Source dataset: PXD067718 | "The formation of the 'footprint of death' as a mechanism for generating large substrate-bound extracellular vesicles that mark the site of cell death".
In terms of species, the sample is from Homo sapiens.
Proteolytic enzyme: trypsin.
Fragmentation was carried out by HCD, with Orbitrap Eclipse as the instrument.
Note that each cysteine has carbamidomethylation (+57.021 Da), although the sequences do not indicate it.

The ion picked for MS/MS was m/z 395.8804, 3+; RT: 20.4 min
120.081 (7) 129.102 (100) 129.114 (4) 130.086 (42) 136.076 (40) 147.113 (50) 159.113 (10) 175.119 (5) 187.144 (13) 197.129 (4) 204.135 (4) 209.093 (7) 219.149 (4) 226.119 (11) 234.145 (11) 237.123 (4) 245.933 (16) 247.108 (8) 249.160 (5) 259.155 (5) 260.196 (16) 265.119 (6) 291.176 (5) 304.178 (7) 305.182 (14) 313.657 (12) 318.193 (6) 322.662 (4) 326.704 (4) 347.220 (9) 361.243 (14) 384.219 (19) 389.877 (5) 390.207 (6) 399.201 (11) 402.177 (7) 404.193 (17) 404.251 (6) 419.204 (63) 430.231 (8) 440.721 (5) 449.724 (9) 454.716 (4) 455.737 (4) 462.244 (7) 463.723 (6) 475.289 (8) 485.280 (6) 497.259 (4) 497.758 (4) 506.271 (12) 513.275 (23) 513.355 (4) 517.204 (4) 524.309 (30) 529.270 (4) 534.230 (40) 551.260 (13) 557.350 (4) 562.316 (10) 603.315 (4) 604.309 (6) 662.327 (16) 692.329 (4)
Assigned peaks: 147.11: y(1) +K, 260.20: y(2) +L, 361.24: y(3) +T, 524.31: y(4) +Y, 326.70: y(5)++ +K, 384.22: y(6)++ +D, 304.18: b(2) +RF, 419.20: b(3) +D, 534.23: b(4) +D, 662.33: b(5) +K, 463.72: b(7)++ +YT, 129.10: y(1)-H2O, 130.09: y(1)-NH3, 318.19: y(5)-NH3++, 402.18: b(3)-NH3, 517.20: b(4)-NH3, 322.66: b(5)-H2O++, 404.19: b(6)-H2O++, 454.72: b(7)-H2O++, 129.11: a(1), 389.88: p-H2O+++, 390.21: p-NH3+++, 237.12: internal YT-CO, 247.11: internal YT-H2O, 265.12: internal YT, 120.08: Imm-F, 136.08: Imm-Y
Candidate sequences:
- RFDDKYTLK (99%)
Modified residues: none | Formula: C54H84N14O16 | Monoisotopic mass: 1184.6190 Da | Precursor mass error: +0.3 ppm | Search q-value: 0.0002 | Source protein: Signal peptidase complex subunit 2 (SPCS2, Q15005) | Position in protein: 165-173 | Taxon: Homo sapiens